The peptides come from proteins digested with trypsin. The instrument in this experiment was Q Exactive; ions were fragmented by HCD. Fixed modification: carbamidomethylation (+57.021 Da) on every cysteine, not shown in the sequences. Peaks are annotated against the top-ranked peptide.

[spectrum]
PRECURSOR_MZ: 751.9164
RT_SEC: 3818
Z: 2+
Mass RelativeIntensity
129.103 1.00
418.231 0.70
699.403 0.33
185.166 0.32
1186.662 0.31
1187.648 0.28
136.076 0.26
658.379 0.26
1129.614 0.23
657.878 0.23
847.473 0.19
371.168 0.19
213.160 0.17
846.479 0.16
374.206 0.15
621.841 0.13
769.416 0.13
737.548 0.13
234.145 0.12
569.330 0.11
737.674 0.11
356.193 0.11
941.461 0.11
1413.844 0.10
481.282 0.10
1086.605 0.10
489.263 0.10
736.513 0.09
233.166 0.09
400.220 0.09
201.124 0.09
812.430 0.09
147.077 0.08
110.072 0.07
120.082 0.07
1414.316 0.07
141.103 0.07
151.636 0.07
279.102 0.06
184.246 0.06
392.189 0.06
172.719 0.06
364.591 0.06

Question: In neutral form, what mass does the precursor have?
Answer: The neutral mass is 1501.818 Da, from (m/z − 1.00728) × 2.

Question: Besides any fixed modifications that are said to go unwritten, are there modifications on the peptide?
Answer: None to report.

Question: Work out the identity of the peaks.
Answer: y2+ +SK = 234.15; y4+ +PS = 418.23; y5+ +A = 489.26; y7+ +PL = 699.40; y8+ +F = 846.48; y11+ +PSV = 1129.61; y12+ +G = 1186.66; y13++ +K = 657.88; b4+ = 374.21; y1-H2O+ = 129.10; y4-H2O+ = 400.22; b4-H2O+ = 356.19; immonium F = 120.08; y13++ 13C = 658.38

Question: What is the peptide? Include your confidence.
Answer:
  STKGPSVFPLAPSSK | 0.99

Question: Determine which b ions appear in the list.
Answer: b4.